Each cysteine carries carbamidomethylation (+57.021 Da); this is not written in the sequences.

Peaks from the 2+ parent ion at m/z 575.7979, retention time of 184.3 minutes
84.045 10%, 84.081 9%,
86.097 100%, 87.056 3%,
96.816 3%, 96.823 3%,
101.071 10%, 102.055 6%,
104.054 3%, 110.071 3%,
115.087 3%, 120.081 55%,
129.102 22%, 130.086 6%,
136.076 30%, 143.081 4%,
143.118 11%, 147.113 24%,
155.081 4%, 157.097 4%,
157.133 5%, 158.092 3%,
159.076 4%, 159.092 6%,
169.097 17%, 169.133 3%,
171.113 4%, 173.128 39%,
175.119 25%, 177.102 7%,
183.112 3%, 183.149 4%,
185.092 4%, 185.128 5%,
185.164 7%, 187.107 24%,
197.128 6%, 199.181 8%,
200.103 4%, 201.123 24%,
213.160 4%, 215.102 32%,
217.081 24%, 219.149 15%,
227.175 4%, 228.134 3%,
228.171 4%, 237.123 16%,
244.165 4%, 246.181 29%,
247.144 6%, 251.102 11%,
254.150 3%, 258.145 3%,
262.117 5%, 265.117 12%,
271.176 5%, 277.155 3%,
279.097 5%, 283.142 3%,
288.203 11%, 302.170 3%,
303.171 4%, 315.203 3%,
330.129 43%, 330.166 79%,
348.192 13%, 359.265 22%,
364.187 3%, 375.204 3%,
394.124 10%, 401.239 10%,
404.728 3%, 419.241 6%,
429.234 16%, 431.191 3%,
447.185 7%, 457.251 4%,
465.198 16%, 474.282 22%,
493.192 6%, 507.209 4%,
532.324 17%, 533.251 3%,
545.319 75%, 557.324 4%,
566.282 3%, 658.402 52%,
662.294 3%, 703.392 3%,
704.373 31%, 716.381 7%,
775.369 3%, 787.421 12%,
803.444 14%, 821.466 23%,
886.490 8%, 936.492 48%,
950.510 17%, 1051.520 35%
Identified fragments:
- 175.119: y1+
- 288.203: y2+
- 474.282: y3+
- 545.319: y4+
- 658.402: y5+
- 821.466: y6+
- 936.492: y7+
- 1051.520: y8+
- 215.102: b2+
- 330.129: b3+
- 493.192: b4+
- 158.092: y1-NH3+
- 271.176: y2-NH3+
- 457.251: y3-NH3+
- 187.107: a2+
- 465.198: a4+
- 157.133: internal-IA-CO
- 185.128: internal-IA
- 251.102: internal-DY-CO
- 277.155: internal-YI
- 279.097: internal-DY
- 348.192: internal-YIA
- 394.124: internal-DDY
- 507.209: internal-DDYI
- 86.097: L/I immonium
- 136.076: Y immonium
- 159.092: W immonium
Sequences that fit:
1) VDDYIAWLR	99%
Formula: C54H79N13O15; Calculated mass: 1149.5819 Da; Explained intensity: 45%; Bonds covered: 8 of 8; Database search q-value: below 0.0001; Order taken from the database: none

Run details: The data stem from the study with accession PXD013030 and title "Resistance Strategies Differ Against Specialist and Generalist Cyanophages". Experimental condition: organism: Synechococcus; treatment: uninfected. Proteins were cut into peptides with trypsin. The instrument was Q Exactive, and the fragmentation method was HCD.